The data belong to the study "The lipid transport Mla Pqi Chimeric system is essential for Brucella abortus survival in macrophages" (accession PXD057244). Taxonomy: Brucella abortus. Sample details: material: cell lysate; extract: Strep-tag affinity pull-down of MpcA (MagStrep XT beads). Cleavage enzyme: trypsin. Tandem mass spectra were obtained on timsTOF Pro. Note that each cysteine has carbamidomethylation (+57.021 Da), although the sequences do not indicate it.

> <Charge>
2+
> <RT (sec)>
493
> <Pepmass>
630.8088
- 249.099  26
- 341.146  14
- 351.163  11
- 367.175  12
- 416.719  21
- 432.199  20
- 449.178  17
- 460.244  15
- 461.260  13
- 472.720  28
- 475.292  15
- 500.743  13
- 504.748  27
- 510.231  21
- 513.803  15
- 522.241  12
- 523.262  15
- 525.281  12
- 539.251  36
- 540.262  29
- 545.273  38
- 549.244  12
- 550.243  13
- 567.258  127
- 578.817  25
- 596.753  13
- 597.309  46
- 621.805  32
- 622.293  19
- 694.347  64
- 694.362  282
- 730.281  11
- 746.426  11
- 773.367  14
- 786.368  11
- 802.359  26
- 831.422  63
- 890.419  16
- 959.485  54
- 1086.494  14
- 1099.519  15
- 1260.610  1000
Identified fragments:
y(5): 597.309
y(6): 694.362
y(7): 831.422
y(8): 959.485
b(10): 1086.494
b(5)-H2O: 549.244
precursor-H2O++: 621.805
precursor-NH3++: 622.293
precursor: 1260.610
What it could be:
1. TAEQHPHGLDR (high)
Calculated monoisotopic mass: 1259.6007 Da; Mass error: +1.9 ppm; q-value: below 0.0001; Source protein: Fructose-1,6-bisphosphatase (glpX, Q57CM3); Location: 4-14; Organism: Brucella abortus; Observed mass: 1259.603 Da; Order not shown by the fragments: T1-E3, H7-D10